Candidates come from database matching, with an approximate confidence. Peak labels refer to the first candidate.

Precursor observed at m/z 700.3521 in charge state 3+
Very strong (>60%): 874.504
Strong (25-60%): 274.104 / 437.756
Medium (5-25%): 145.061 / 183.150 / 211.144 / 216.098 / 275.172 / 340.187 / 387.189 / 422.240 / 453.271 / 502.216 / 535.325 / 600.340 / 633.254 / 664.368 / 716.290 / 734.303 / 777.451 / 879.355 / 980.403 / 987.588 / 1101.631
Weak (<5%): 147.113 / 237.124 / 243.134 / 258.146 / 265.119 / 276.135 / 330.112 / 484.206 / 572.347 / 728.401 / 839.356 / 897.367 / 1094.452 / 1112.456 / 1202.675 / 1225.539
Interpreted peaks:
y1 147.11
y2 275.17
y3 422.24
y4 535.33
y5 664.37
y6 777.45
y7 874.50
y7(2+) 437.76
y8 987.59
y9 1101.63
y10 1202.68
b2 145.06
b3 274.10
b4 387.19
b5 502.22
b6 633.25
b7 734.30
b8 897.37
b10 1112.46
b11 1225.54
y2-NH3 258.15
b5-H2O 484.21
b7-H2O 716.29
b8-H2O 879.36
b9-H2O 980.40
b10-H2O 1094.45
internal LP-CO 183.15
internal LP 211.14
internal TN 216.10
internal TY-CO 237.12
internal EI 243.13
internal TY 265.12
internal FQ 276.14
internal PIE 340.19
internal LPIE 453.27
internal PIELF 600.34
internal PIELFQ 728.40
Candidate: SGEIDMTYTNLPIELFQK
Conf.: 99%
Other possibilities: none
Modifications: none; Formula: C94H147N21O31S; Precursor error: +2.5 ppm; Matched intensity: 97%; Protein match: Periplasmic oligopeptide-binding protein OppA (oppA, A0A6L9JM17); Location: 266-283; Measured neutral mass: 2098.034 Da

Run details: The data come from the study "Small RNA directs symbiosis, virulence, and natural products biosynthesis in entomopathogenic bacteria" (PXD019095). The sample was prepared from Photorhabdus laumondii. Proteins were subjected to digestion with trypsin. Acquired on Q Exactive.